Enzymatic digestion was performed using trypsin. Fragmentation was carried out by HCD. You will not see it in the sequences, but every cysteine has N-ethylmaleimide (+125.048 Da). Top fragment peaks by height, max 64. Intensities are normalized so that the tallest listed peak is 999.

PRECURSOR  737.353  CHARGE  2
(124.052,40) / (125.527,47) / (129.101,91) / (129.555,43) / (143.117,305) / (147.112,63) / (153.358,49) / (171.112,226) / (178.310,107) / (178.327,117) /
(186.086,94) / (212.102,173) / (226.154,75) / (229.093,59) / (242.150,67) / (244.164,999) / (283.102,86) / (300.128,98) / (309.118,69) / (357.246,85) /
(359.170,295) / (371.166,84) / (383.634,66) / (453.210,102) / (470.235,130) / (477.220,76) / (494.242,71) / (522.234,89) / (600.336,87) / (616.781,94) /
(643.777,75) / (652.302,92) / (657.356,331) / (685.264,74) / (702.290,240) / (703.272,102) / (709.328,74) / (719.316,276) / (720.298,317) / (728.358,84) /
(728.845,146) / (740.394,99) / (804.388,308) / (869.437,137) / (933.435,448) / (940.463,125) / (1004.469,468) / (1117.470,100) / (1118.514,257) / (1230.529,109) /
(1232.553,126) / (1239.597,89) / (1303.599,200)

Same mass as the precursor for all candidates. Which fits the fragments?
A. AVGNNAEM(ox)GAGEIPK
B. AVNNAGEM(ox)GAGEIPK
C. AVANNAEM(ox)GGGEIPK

C; AVANNAEM(ox)GGGEIPK.

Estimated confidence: 0.99
Peak identities: y1-H2O 129.10, a2 143.12, y1 147.11, b2 171.11, int AN 186.09, y2-H2O 226.15, int NN 229.09, b3 242.15, y2 244.16, int ANN 300.13, y3 357.25, int ANNA 371.17, b5-NH3 453.21, b5 470.24, y6 600.34, y12++ 616.78, y13-NH3++ 643.78, y13++ 652.30, y7 657.36, p-H2O++ 728.36, p-NH3++ 728.85, y8-CH4SO 740.39, y8 804.39, y9-CH4SO 869.44, y9 933.44, y10 1004.47, b12 1117.47, y11 1118.51, b13 1230.53, y12 1232.55, y13-CH4SO 1239.60, y13 1303.60